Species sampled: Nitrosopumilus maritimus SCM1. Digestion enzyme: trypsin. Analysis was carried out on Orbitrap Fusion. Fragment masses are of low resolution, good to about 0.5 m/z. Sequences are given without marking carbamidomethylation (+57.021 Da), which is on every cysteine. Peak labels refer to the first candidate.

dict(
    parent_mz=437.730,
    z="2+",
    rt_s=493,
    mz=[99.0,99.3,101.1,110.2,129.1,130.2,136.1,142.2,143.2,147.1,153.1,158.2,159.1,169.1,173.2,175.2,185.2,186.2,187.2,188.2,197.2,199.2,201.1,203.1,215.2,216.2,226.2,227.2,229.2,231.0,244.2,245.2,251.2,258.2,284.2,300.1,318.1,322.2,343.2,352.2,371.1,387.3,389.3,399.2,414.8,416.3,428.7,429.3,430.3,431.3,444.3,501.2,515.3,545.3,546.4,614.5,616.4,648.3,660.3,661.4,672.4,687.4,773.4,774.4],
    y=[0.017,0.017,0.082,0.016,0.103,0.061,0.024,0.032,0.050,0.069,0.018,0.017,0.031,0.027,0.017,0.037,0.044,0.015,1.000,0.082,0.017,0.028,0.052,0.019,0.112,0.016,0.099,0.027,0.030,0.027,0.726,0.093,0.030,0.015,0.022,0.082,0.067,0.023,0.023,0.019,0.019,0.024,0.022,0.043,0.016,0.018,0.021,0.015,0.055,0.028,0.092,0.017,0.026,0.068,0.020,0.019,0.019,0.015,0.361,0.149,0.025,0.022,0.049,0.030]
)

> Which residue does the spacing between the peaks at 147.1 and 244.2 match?
The observed gap, 97.1, agrees with the residue mass of proline (P), 97.1.

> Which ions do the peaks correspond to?
147.1	y1
244.2	y2
343.2	y3
430.3	y4
545.3	y5
660.3	y6
773.4	y7
387.3	y7++
215.2	b2
129.1	y1-H2O
226.2	y2-H2O
187.2	a2
428.7	precursor-H2O++
546.4	y5 isotope
661.4	y6 isotope
774.4	y7 isotope

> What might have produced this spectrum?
{"TLDDSVPK": 0.99}

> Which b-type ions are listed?
b2.

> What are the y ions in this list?
y1, y2, y3, y4, y5, y6 and y7.

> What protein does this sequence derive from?
A-type ATP synthase subunit E (atpE, A9A2R1), residues 35 to 42.